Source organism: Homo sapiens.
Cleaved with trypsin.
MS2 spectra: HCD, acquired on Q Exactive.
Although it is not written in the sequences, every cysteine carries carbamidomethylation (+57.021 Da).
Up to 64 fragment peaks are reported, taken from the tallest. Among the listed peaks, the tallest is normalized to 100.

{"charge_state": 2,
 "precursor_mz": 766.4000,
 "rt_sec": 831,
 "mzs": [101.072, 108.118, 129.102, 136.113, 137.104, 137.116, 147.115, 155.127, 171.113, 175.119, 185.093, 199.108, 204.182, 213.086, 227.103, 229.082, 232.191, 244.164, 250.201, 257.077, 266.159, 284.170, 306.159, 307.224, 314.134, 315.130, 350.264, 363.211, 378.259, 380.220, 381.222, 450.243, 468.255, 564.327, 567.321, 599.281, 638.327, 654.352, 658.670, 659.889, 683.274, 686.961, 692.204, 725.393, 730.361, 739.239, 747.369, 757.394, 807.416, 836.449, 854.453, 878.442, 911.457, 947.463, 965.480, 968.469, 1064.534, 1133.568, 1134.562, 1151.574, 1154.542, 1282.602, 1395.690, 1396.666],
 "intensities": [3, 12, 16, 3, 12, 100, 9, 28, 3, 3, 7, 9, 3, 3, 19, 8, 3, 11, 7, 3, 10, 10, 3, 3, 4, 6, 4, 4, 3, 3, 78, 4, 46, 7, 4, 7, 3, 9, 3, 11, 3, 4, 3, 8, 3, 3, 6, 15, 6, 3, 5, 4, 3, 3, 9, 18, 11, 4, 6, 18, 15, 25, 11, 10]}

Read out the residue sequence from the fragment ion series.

The 2+ precursor ion, m/z 766.4000, has neutral mass 1530.785 Da.

The y series is read from the C-terminus and starts from water plus a proton (19.018):
y1 155.127: +136.109 = K(+8.01)
y2 284.170: +129.043 = E
y3 381.222: +97.052 = P
y4 468.255: +87.033 = S
y5 567.321: +99.066 = V
y6 654.352: +87.031 = S
y7 725.393: +71.041 = A
y? 911.457: +186.064 = a gap (could be W, or A + D, or E + G, in either order)
y? 968.469: +57.012 = G
y? 1154.542: +186.073 = a gap (could be W, or A + D, or E + G, in either order)
y? 1282.602: +128.060 = a gap (could be Q, or A + G, in either order)
y? 1395.690: +113.088 = L/I
MH+ exceeds the last y ion by 136.10, corresponding to K(+8.01)

Reading from the N-terminal end, the b series starts at a proton (1.007):
b? 250.201: +249.194 = an unresolved gap
b? 307.224: +57.023 = G
b? 378.259: +71.035 = A
b? 564.327: +186.068 = a gap (could be W, or A + D, or E + G, in either order)
b? 807.416: +243.089 = a gap (could be D + Q, or E + N, or G + W, in either order)
b? 878.442: +71.026 = A
b? 965.480: +87.038 = S
b? 1064.534: +99.054 = V
b? 1151.574: +87.040 = S
What remains between the final b ion and the whole peptide (MH+, less water)? 362.21 = an unresolved gap

What the steps support is K(+8)LGA[186.068 Da]G[186.064 Da]ASVSPEK(+8); they leave the rest open. Mass does not tell L from I, so L stands for either.

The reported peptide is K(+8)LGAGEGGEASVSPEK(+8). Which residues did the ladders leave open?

186.068 = GE (calculated 186.064)
186.064 = GE (calculated 186.064)
The peptide's calculated mass is 1530.786 Da.

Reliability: 0.99
What each peak is: {"y1-H2O": 137.116, "y3": 381.222, "y4": 468.255, "y1": 155.127, "y14": 1282.602, "int(PE)": 227.103, "b13": 1151.574, "y10": 968.469, "y12": 1154.542, "prec-H2O²⁺": 757.394, "b12": 1064.534, "y15": 1395.690, "y2-H2O": 266.159, "y2": 284.170, "y6": 654.352, "b11": 965.480, "int(PE-CO)": 199.108, "y7": 725.393, "int(SP)": 185.093, "b6": 564.327, "b2": 250.201, "int(GAGE)": 315.130, "b9": 807.416, "b13-NH3": 1134.562, "b13-H2O": 1133.568, "y3-H2O": 363.211, "int(SPE)": 314.134, "y5": 567.321, "y4-H2O": 450.243, "a4": 350.264, "b10": 878.442, "b2-H2O": 232.191, "y9": 911.457, "b4": 378.259, "b3": 307.224, "b11-H2O": 947.463, "int(LG)": 171.113}